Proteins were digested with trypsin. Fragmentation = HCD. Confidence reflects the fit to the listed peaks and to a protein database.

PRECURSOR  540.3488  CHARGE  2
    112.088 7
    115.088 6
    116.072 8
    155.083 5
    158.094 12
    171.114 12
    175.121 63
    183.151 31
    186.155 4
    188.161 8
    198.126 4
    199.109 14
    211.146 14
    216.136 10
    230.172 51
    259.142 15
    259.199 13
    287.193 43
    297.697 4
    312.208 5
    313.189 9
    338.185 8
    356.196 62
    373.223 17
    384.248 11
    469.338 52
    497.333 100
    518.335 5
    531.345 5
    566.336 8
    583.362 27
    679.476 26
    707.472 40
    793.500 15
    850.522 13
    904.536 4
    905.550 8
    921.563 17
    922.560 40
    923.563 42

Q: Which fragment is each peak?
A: y1 at 175.121, y3 at 373.223, y5 at 583.362, y7 at 793.500, b1 at 287.193, b2 at 384.248, b3 at 497.333, b5 at 707.472, y1-NH3 at 158.094, y2-NH3 at 259.142, y3-NH3 at 356.196, y5-NH3 at 566.336, a1 at 259.199, a3 at 469.338, a5 at 679.476, parent-H2O(2+) at 531.345, int PT-CO at 171.114, int PI-CO at 183.151, int PT at 199.109, int PI at 211.146, int PIPLP at 518.335, imm(R-NH3) at 112.088, tag ion at 230.172

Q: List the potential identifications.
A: (tmt)-GPIPLPTR
Confidence in the match: 98%
Next best: none

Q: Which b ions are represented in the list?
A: b1, b2, b3 and b5.

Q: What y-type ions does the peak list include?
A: y1, y3, y5 and y7.

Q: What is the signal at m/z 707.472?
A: The peak at m/z 707.472 is b5: the first 5 residues (GPIPL), charge 1+.